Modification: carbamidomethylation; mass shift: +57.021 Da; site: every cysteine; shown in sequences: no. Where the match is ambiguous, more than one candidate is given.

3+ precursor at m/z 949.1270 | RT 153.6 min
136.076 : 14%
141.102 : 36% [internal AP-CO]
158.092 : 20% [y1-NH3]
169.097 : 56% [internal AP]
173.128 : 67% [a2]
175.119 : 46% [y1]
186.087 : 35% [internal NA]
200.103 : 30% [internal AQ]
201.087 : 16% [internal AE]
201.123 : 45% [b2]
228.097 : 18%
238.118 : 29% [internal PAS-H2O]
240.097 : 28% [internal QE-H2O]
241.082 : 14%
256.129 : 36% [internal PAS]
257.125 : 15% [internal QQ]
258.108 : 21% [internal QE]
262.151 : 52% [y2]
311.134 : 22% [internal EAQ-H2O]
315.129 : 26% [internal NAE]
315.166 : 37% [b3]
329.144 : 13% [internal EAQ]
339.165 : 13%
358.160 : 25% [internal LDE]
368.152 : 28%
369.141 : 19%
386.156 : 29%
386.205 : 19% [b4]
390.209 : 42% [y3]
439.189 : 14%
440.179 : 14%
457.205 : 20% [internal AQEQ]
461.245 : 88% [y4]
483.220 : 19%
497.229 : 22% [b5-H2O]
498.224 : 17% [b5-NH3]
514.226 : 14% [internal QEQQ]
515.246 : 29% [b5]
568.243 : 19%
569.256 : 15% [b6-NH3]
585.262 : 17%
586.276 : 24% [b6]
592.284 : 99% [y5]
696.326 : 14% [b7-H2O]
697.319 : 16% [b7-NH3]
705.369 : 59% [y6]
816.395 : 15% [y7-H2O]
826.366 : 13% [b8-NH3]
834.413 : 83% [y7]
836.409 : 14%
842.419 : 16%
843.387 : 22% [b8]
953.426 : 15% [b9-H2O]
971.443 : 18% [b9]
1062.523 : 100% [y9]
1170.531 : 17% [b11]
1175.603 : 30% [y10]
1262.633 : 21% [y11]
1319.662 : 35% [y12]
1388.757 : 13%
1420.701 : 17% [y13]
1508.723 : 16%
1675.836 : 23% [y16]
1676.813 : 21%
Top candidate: SLNAEAQEQQAPASTGSLLDEIMAQSR (prob. 99%)
Mods: none | Formula: C116H193N35O46S | Calculated mass: 2844.3560 Da | Explained intensity: 84% | Backbone bonds with an ion: 20 of 26 | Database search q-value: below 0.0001 | Source protein: Type VI secretion system contractile sheath large subunit (PMI0748, B4ET60) | Neutral mass: 2844.359 Da | Order not shown by the fragments: S1-L2, Q7-E8, Q10-A11, P12-S14, L19-D20

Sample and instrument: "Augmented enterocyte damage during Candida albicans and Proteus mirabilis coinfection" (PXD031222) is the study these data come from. The study covers Candida albicans and Proteus mirabilis HI4320. Digested with trypsin. For these measurements the instrument was Q Exactive HF.